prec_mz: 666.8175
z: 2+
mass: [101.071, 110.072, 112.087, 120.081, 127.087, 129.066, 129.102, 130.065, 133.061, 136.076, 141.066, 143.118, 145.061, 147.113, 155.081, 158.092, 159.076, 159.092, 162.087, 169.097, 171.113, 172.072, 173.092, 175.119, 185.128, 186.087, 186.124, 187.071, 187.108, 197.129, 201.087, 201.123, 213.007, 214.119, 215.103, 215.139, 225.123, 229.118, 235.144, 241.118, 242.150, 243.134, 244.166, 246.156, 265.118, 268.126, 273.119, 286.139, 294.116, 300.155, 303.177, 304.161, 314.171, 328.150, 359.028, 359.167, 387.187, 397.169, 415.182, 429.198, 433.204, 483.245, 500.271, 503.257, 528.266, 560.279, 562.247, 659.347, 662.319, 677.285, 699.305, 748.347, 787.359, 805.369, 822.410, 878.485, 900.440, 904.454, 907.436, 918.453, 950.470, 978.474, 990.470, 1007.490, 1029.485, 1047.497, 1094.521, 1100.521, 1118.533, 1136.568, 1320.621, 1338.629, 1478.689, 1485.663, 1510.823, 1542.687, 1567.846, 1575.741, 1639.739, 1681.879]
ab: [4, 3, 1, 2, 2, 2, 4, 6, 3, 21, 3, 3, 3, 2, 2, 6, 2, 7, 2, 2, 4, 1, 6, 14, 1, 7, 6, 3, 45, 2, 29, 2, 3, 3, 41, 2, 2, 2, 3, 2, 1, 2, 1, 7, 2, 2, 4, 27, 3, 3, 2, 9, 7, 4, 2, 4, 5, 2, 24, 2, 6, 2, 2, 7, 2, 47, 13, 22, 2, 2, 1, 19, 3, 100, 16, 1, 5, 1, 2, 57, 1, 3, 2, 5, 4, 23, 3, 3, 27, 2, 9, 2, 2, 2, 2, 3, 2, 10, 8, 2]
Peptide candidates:
#1 DVAELGSVEEER, 99%
Chemical formula: C54H89N15O24; Monoisotopic mass: 1331.6205 Da; Precursor mass error: -0.0 ppm; Cleavages seen: 9 of 11; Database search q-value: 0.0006
Peaks accounted for:
- 112.087: imm. R-17
- 143.118: internal VA-28
- 145.061: internal GS
- 158.092: y_1-17
- 171.113: internal VA
- 173.092: internal AE-28
- 175.119: y_1
- 187.108: a_2
- 201.087: internal AE
- 201.123: internal VE-28
- 215.103: b_2
- 215.139: internal EL-28
- 225.123: internal EL-18
- 229.118: internal VE
- 243.134: internal EL
- 268.126: b_3-18
- 286.139: b_3
- 300.155: internal VAE
- 304.161: y_2
- 314.171: internal AEL
- 387.187: a_4
- 397.169: b_4-18
- 415.182: b_4
- 433.204: y_3
- 500.271: a_5
- 528.266: b_5
- 562.247: y_4
- 748.347: y_6
- 787.359: y_7-18
- 805.369: y_7
- 918.453: y_8
- 1047.497: y_9
- 1100.521: y_10-18
- 1118.533: y_10

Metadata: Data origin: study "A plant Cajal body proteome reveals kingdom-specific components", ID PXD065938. The sample was prepared from Nicotiana benthamiana. Sample conditions: material: leaf; extract: streptavidin-enriched biotinylated proteins; treatment: biotin labelling; method: Q Exactive HF, top7; pooled peak list. Digestion protease: trypsin. Fragments with a clear isotope pattern were recalculated as singly charged ions.